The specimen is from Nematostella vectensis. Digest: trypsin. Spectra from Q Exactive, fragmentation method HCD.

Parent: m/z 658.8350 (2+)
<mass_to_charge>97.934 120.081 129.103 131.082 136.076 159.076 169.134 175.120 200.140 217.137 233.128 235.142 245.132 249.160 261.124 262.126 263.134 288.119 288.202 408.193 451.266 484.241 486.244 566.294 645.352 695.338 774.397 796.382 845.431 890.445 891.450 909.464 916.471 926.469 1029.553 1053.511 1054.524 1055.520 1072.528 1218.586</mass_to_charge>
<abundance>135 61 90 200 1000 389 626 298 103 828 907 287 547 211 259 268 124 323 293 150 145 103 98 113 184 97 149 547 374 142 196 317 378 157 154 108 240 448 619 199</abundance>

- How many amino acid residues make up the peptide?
  The peptide has 10 residues.

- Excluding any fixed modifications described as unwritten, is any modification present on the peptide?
  Negative.

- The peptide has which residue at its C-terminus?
  That is arginine (R).

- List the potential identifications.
  IMYITEDYLR [0.90]

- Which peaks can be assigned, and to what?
  136.076 imm. Y, 175.120 y1+, 217.137 a2+, 245.132 b2+, 288.202 y2+, 408.193 b3+, 451.266 y3+, 566.294 y4+, 695.338 y5+, 796.382 y6+, 891.450 y7-H2O+, 909.464 y7+, 1054.524 y8-H2O+, 1072.528 y8+

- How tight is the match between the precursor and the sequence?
  The theoretical value, m/z 658.8314, yields a relative error of +5.5 ppm.

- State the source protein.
  Sulfide:quinone oxidoreductase, mitochondrial (NEMVEDRAFT_v1g157740, A7REX4), residues 193 to 202; number of other genes with the same peptide: 1.

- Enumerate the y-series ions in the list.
  y1, y2, y3, y4, y5, y6, y7 and y8.

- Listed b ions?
  b2 and b3.